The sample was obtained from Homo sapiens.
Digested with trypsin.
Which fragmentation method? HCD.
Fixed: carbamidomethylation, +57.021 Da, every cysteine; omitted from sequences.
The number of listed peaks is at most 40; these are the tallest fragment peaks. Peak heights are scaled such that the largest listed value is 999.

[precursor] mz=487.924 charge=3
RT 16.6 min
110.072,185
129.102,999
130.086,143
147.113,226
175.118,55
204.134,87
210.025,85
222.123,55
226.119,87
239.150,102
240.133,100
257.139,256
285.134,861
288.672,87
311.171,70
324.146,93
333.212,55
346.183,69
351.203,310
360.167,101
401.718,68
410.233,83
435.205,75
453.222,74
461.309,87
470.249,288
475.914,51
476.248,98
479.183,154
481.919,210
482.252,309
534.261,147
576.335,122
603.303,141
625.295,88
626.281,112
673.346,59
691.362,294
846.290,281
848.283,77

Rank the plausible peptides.
QKAEADKN(deam)DKSVK - near certain, 99%

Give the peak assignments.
[(129.102, "y1-H2O"), (130.086, "y1-NH3"), (147.113, "y1"), (239.150, "b2-H2O"), (240.133, "b2-NH3"), (288.672, "y5²⁺"), (311.171, "b3-NH3"), (333.212, "y3"), (346.183, "y6²⁺"), (401.718, "y7-NH3²⁺"), (410.233, "y7²⁺"), (435.205, "b8-NH3²⁺"), (461.309, "y4"), (481.919, "precursor-H2O³⁺"), (482.252, "precursor-NH3³⁺"), (576.335, "y5"), (603.303, "y11²⁺"), (625.295, "b6-H2O"), (626.281, "b6-NH3"), (673.346, "y6-H2O"), (691.362, "y6")]

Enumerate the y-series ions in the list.
y1, y3, y4, y5, y6, y7 and y11.

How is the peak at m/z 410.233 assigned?
The peak at m/z 410.233 belongs to y7²⁺, i.e. the last 7 residues (KNDKSVK), charge 2+.

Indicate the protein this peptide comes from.
Heat shock protein HSP 90-alpha (HSP90AA1, P07900), residues 648 to 660.